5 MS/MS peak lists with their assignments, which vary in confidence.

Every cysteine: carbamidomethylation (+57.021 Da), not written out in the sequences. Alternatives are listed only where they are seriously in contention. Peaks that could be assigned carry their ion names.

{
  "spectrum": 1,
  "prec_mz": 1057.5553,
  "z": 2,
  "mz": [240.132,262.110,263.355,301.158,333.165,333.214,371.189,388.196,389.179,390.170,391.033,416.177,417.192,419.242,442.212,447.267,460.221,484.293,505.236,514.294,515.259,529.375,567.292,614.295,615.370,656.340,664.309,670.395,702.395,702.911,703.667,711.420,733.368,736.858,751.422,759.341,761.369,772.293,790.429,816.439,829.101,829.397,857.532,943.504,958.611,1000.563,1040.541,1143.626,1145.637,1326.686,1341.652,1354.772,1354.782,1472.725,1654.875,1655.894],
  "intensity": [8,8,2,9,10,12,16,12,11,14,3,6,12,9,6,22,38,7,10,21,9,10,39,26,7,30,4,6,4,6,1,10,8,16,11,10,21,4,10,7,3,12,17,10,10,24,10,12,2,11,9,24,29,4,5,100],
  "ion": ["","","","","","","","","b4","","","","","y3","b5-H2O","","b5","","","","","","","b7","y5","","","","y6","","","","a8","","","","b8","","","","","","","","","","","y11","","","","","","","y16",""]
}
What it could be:
- [Delta:H(2)C(2)]-TFGGAPGFPLGSPLSSPVFPR (possible)
Neutral mass: 2113.096 Da

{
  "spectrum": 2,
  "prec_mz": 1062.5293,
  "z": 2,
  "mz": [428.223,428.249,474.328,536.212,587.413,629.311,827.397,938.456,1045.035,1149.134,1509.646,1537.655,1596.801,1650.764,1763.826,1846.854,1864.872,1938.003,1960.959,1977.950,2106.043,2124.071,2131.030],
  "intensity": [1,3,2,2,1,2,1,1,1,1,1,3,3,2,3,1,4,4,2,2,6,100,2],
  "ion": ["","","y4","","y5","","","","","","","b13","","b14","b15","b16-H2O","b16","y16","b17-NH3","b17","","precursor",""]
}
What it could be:
- ADGEYWLGLQNMHLLTLK + a sodium ion in place of a proton (+21.982 Da) (site open) (possible)
Neutral mass: 2123.044 Da

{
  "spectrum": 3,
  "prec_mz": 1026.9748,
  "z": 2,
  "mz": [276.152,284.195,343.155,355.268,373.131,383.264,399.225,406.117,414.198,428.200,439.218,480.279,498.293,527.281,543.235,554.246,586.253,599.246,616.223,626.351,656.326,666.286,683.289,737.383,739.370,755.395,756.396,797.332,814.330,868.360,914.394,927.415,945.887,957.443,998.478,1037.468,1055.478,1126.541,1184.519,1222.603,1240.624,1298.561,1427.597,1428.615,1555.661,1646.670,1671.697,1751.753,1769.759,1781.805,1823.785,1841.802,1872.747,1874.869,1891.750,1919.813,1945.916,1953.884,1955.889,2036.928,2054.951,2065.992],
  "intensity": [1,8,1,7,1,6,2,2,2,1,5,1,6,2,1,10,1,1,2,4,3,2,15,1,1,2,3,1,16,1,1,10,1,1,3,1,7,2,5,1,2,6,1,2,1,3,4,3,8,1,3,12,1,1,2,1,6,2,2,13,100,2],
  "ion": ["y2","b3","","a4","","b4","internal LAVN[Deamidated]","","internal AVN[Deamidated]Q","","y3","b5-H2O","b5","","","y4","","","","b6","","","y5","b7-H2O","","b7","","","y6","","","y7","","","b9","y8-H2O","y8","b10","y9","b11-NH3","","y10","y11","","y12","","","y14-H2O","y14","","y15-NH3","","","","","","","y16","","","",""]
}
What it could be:
- VLAVN[Deamidated]QENEQLMEDYEK (confident)
Error: -0.3 ppm
Explained intensity: 44%
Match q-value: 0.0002
Taxon: Homo sapiens
Neutral mass: 2051.935 Da

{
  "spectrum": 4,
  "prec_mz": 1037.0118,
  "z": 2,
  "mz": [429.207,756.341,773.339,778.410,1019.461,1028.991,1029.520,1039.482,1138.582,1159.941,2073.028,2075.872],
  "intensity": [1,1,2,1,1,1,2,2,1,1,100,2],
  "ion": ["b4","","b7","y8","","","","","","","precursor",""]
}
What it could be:
- KANN[Deamidated]SQEPSPQLASSVASTR (unlikely)
- KAN[Deamidated]NSQEPSPQLASSVASTR (unlikely)
Neutral mass: 2072.009 Da

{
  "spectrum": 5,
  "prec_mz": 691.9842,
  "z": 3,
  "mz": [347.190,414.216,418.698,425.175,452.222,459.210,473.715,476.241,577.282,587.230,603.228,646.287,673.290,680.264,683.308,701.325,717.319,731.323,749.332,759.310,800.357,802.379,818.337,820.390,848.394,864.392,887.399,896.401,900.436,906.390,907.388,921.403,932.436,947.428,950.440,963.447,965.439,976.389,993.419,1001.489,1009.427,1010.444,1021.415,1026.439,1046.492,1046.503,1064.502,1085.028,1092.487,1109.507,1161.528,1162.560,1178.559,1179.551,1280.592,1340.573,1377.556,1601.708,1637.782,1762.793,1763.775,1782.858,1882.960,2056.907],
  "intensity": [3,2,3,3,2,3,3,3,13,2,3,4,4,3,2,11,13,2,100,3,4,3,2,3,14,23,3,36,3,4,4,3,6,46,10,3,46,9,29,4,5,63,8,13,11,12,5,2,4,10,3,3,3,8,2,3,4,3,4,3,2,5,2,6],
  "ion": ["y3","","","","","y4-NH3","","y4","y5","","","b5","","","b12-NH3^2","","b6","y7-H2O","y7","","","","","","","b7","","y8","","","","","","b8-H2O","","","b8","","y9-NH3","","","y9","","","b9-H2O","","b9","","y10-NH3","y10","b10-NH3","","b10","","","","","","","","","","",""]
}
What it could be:
- LYH[Oxidation]SEAFTVNFGDTEEAK (possible)
Neutral mass: 2072.931 Da

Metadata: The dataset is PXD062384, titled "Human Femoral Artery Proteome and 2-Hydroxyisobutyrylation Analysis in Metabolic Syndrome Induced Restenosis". The specimen is from Homo sapiens. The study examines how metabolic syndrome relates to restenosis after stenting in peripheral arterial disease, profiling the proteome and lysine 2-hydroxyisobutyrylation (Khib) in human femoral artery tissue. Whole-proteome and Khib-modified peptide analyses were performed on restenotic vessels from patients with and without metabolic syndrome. The sample was digested using trypsin. The instrument used was timsTOF Pro. Multiply charged fragments may be listed at their singly charged m/z, since the data were charge-deconvoluted.